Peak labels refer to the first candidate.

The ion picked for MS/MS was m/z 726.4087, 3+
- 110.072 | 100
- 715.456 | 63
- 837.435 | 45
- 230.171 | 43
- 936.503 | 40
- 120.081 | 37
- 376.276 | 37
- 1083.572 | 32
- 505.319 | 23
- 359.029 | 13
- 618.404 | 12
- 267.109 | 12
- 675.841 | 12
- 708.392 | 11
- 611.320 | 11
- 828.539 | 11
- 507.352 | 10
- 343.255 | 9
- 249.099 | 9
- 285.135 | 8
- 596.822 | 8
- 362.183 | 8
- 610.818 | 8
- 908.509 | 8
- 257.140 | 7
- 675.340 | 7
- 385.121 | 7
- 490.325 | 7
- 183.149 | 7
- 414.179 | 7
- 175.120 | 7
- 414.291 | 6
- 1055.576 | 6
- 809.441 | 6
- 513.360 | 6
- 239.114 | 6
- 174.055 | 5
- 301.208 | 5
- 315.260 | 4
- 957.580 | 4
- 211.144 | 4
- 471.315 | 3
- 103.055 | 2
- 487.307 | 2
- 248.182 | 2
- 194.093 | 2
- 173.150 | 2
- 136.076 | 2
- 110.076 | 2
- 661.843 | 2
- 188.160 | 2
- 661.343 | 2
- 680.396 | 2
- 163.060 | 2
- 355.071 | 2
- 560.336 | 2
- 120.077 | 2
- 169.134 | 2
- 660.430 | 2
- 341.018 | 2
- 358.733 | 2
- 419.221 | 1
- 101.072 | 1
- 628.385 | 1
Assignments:
110.072: imm. H
715.456: y4
837.435: b4
230.171: tag ion
936.503: b5
120.081: imm. F
376.276: y1
1083.572: b6
505.319: y2
618.404: y3
267.109: int(HE)
708.392: b3
611.320: b7++ 13C
828.539: y5
343.255: b1
249.099: int(HE-H2O)
285.135: int(FH)
610.818: b7++
908.509: a5
257.140: int(FH-CO)
675.340: b8++
490.325: b2
183.149: int(LP-CO)
414.179: int(FHE)
1055.576: a6
809.441: a4
239.114: int(HE-CO)
315.260: a1
957.580: y6
211.144: int(LP)
487.307: y2-H2O
680.396: a3
Best hit: [+229.1629]-IFW[+31.9898]EVFHELPLEK[+229.1629] (0.90)
Modified residues: a TMT 6/10/11-plex tag on the N-terminus, dioxidation on W3 and a TMT 6/10/11-plex tag on K13
Formula: C100[13C]8H159N19[15N]2O26
Precursor mass error: +3.1 ppm
Share of listed intensity explained: 83%
Cleavages seen: 12 of 12

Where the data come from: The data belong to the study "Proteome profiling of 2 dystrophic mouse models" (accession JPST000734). Source organism: Mus musculus. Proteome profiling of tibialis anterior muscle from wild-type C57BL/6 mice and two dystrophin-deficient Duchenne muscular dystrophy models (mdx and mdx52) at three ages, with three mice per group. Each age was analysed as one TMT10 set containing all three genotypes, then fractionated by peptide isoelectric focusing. Experimental condition: strain: C57BL/6 background; material: tibialis anterior muscle; health: mixed: healthy and Duchenne muscular dystrophy models; time: 16 weeks of age; multiplexed genotypes: wild type, mdx, mdx52 (3 mice each); fraction: IEF fraction 69. Cleaved with trypsin. The instrument was Q Exactive, and the fragmentation method was HCD.